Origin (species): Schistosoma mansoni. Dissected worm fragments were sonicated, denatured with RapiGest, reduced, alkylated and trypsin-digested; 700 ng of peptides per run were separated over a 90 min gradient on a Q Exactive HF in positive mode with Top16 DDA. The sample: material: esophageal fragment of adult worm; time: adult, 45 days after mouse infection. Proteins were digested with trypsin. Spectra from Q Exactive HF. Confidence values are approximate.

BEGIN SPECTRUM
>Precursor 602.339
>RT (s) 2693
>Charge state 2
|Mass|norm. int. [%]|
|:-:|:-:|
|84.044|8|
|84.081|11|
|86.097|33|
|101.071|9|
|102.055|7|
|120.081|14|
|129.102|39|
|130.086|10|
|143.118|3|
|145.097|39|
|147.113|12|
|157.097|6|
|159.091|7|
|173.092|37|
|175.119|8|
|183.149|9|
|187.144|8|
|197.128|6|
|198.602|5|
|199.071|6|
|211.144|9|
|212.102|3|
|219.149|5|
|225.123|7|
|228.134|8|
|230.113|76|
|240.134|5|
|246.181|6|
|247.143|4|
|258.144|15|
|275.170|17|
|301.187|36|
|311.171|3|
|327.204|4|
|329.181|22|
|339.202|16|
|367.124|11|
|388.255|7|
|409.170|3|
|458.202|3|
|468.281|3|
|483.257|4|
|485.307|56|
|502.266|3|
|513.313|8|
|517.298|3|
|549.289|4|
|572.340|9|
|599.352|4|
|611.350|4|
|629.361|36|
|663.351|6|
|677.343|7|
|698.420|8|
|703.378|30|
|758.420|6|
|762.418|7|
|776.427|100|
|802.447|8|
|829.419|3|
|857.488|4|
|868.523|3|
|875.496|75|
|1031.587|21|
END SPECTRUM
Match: TAGVVFGSPIQK (near certain, 99%)
Modifications: none | Molecular formula: C55H90N14O16 | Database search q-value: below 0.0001 | Measured neutral mass: 1202.663 Da
Peak assignments: 84.044 is imm(Q-NH3) | 84.081 is imm(K-NH3) | 86.097 is imm(L/I) | 101.071 is imm(Q) | 120.081 is imm(F) | 129.102 is y1-H2O | 130.086 is y1-NH3 | 145.097 is a2 | 147.113 is y1 | 157.097 is int. GV | 173.092 is b2 | 183.149 is int. PI-CO | 211.144 is int. PI | 212.102 is b3-H2O | 219.149 is int. VF-CO | 228.134 is int. AGV | 230.113 is b3 | 247.143 is int. VF | 258.144 is y2-NH3 | 275.170 is y2 | 301.187 is a4 | 311.171 is b4-H2O | 327.204 is int. AGVV | 329.181 is b4 | 339.202 is int. PIQ | 388.255 is y3 | 468.281 is y4-NH3 | 485.307 is y4 | 572.340 is y5 | 611.350 is y6-H2O | 629.361 is y6 | 758.420 is y7-H2O | 776.427 is y7 | 857.488 is y8-H2O | 875.496 is y8 | 1031.587 is y10